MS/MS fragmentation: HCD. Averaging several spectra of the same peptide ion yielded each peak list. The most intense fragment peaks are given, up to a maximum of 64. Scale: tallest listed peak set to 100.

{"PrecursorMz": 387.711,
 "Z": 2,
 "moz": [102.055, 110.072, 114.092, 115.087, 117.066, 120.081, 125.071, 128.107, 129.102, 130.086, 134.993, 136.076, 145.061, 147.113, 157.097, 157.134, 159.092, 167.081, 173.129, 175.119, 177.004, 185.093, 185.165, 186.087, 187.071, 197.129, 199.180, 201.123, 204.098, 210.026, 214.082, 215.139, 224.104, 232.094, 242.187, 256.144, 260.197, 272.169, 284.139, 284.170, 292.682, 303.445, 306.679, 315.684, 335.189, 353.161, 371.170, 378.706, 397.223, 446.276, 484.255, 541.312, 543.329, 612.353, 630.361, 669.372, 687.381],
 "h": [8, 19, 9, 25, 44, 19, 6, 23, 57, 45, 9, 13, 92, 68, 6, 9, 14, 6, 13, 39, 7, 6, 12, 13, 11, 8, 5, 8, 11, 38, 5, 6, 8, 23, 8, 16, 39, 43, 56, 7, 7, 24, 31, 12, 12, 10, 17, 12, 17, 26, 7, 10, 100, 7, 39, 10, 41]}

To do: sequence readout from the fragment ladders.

The precursor, m/z 387.711 with charge state 2+, has neutral mass 773.407 Da.

y ladder as read from the C-terminus, with water plus a proton (19.018) as the base:
y1 147.113: +128.095 = K
y2 260.197: +113.084 = L/I
y3 446.276: +186.079 = W
y4 543.329: +97.053 = P
y5 630.361: +87.032 = S
y6 687.381: +57.020 = G
Interval from the last y ion to the full peptide (MH+): 87.03 = S

b ladder from the N-terminus, baseline proton = 1.007:
b2 145.061: +144.054 = a gap that may be G + S (this step gives no order)
b3 232.094: +87.033 = S

It matches SGSPWIK, which is 773.407 Da by calculation. The ladders do not distinguish L from I.

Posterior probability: 99%
Peak assignments: 147.113 -> y1 | 260.197 -> y2 | 446.276 -> y3 | 543.329 -> y4 | 272.169 -> y4^2 | 630.361 -> y5 | 315.684 -> y5^2 | 687.381 -> y6 | 145.061 -> b2 | 232.094 -> b3 | 129.102 -> y1-H2O | 130.086 -> y1-NH3 | 242.187 -> y2-H2O | 612.353 -> y5-H2O | 306.679 -> y5-H2O^2 | 669.372 -> y6-H2O | 335.189 -> y6-H2O^2 | 214.082 -> b3-H2O | 117.066 -> a2 | 204.098 -> a3 | 378.706 -> p-H2O^2 | 157.097 -> int(SP-CO) | 167.081 -> int(SP-H2O) | 185.093 -> int(SP) | 256.144 -> int(PW-CO) | 284.139 -> int(PW) | 353.161 -> int(SPW-H2O) | 371.170 -> int(SPW) | 397.223 -> int(PWI) | 484.255 -> int(SPWI) | 159.092 -> imm W